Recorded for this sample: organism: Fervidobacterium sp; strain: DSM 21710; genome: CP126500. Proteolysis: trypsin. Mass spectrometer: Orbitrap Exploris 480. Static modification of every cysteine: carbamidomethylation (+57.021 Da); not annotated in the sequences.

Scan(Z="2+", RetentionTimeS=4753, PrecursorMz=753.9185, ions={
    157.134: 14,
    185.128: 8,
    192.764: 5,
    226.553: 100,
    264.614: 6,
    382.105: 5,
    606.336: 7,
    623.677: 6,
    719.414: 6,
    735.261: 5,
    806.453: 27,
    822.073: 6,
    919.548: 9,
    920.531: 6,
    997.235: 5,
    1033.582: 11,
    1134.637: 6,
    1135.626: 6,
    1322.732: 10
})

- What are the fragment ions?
  157.134 is a2; 185.128 is b2; 606.336 is y5; 719.414 is y6; 806.453 is y7; 919.548 is y8; 1033.582 is y9; 1134.637 is y10; 1322.732 is y12

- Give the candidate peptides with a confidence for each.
  ALSTTNLSLNFGIR, probability 99%

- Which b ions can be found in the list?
  b2.

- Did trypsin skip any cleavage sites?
  None.